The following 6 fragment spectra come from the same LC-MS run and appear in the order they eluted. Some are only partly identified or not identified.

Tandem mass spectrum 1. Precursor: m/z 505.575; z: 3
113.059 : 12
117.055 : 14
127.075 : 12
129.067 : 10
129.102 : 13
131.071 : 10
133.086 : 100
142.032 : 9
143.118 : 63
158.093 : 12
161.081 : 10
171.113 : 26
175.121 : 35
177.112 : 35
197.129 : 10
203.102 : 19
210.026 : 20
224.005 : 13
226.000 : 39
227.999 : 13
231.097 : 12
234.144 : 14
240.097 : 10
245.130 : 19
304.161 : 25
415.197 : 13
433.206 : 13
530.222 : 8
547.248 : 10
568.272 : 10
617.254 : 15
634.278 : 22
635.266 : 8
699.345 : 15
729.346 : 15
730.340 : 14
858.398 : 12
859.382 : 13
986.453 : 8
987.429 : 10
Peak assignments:
- 175.121: y1+
- 304.161: y2+
- 433.206: y3+
- 547.248: y4+
- 634.278: y5+
- 858.398: y7+
- 986.453: y9+
- 171.113: b2+
- 158.093: y1-NH3+
- 415.197: y3-H2O+
- 530.222: y4-NH3+
- 617.254: y5-NH3+
- 729.346: y6-H2O+
- 730.340: y6-NH3+
- 568.272: b6-H2O+
- 143.118: a2+
- 129.067: int. GA
- 203.102: int. TE-CO
- 231.097: int. TE
- 240.097: int. GAE[Dehydrated]
Proposed peptide: AVTEQGAE[Dehydrated]LSNEER (50%); AVT[Dehydrated]EQGAELSNEER (10%); AVTE[Dehydrated]QGAELSNEER (10%); none of these (30%)
These differ only in where the modification sits.
Observed mass: 1513.703 Da

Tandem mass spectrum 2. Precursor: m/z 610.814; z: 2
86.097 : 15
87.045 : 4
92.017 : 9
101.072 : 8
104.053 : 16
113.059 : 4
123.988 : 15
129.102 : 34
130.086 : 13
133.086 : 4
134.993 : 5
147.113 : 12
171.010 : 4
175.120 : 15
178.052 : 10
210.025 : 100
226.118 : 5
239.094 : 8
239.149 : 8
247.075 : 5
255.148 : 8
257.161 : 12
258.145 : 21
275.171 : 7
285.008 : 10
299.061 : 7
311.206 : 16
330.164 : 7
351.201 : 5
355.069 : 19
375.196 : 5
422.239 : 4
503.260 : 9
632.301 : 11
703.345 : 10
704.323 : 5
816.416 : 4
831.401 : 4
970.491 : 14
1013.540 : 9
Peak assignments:
- 147.113: y1+
- 275.171: y2+
- 129.102: y1-H2O+
- 130.086: y1-NH3+
- 257.161: y2-H2O+
- 258.145: y2-NH3+
- 86.097: imm L/I
- 101.072: imm Q
- 104.053: imm M
Proposed peptide: [Delta:H(2)C(2)]-TM[Oxidation]DKSELVQK (40%); none of these (60%)
Observed mass: 1219.613 Da

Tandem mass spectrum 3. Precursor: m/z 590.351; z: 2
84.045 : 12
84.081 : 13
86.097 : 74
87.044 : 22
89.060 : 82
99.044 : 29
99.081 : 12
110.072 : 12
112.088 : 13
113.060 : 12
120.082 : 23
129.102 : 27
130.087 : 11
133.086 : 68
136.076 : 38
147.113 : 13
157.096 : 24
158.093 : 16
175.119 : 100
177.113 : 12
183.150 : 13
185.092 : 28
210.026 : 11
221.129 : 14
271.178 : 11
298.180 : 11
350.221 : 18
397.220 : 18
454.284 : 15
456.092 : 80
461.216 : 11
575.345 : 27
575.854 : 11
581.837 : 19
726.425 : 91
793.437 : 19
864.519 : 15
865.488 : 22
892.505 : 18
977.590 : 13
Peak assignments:
- 175.119: y1+
- 726.425: y6+
- 185.092: b2+
- 298.180: b3+
- 454.284: b4+
- 793.437: b7+
- 397.220: b7++
- 892.505: b8+
- 158.093: y1-NH3+
- 271.178: y2-NH3+
- 865.488: y7-NH3+
- 157.096: a2+
- 581.837: prec-NH3++
- 84.045: imm Q-NH3
- 86.097: imm L/I
- 112.088: imm R-NH3
Proposed peptide: SPLRPNQVIR (99%)
Formula: C51H90N18O14
Backbone bonds with an ion: 6 of 9
Observed mass: 1178.687 Da

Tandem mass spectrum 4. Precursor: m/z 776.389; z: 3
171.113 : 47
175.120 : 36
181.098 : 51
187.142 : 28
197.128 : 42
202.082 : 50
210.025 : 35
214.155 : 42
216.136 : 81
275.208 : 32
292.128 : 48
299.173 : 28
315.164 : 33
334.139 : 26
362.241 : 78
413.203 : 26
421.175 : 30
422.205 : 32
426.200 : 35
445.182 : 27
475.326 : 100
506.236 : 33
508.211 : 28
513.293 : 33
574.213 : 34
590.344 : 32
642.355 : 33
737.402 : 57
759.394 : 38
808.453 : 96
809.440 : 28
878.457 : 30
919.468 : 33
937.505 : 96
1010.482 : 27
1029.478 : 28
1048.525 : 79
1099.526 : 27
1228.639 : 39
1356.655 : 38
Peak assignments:
- 275.208: y2+
- 362.241: y3+
- 475.326: y4+
- 590.344: y5+
- 808.453: y7+
- 937.505: y8+
- 1228.639: y10+
- 1356.655: y12+
- 171.113: b1+
- 299.173: b2+
- 642.355: b5+
- 1099.526: b10+
- 1048.525: y9-NH3+
- 413.203: b7-H2O++
- 1010.482: b9-H2O+
- 506.236: b9-NH3++
- 202.082: int. NS
- 216.136: int. SK
- 292.128: int. YQ
- 334.139: int. AFD
- 421.175: int. YQE
Proposed peptide: [Acetyl]-KQTIENSQGAYQEAFDISKK (90%)
Formula: C101H159N27O36
Backbone bonds with an ion: 11 of 19
Source protein: 14-3-3 protein theta (Ywhaq, P68254)
Position in protein: 139-158
Protein's organism: Mus musculus
Observed mass: 2326.145 Da

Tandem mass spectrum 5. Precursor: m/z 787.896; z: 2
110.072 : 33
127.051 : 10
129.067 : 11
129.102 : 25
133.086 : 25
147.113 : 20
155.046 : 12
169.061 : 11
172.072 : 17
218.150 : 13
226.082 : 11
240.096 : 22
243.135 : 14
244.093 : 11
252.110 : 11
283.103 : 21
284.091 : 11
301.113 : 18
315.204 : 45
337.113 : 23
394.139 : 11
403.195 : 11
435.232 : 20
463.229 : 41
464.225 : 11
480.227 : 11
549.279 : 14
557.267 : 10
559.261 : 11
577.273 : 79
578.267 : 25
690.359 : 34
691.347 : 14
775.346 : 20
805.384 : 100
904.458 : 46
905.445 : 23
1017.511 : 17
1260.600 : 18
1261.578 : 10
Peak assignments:
- 147.113: y1+
- 218.150: y2+
- 315.204: y3+
- 557.267: b5+
- 775.346: b6+
- 1260.600: b10+
- 129.102: y1-H2O+
Proposed peptide: RGDEVW[Dioxidation]IEKDPAK (40%); none of these (60%)
Observed mass: 1573.777 Da

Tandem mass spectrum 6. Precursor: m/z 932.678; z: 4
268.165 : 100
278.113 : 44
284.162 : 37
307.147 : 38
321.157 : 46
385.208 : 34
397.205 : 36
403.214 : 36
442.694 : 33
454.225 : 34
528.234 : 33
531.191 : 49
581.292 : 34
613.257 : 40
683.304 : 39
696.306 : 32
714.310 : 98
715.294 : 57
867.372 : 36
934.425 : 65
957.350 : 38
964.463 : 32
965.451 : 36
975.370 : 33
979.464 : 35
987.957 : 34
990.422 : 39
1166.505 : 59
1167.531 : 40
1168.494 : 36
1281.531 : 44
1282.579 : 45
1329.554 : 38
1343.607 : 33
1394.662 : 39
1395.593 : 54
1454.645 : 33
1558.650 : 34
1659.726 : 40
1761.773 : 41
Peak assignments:
- 321.157: y2+
- 979.464: y7+
- 1343.607: y10+
- 1659.726: y13+
- 987.957: y16++
- 528.234: b5+
- 714.310: b7+
- 975.370: b9+
- 1454.645: y11-NH3+
- 696.306: b7-H2O+
- 957.350: b9-H2O+
- 403.214: int. STLT
- 613.257: int. PQNSAD
Proposed peptide: TPQNSADC[Carbamidomethyl]TYNLSSTLTLTSTQYNSHKEYTC[Propionamide]K (40%); none of these (60%)
Observed mass: 3726.683 Da

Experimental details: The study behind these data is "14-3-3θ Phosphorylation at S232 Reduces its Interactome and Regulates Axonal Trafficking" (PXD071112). The sample was taken from Mus musculus. Conditions of this sample: material: cerebral cortex; genotype: Cre control; sex: female; time: 3 months of age; extract: anti-14-3-3θ immunoprecipitation. The proteins had been digested by trypsin. Tandem mass spectra were obtained on LTQ Orbitrap Velos by means of HCD fragmentation.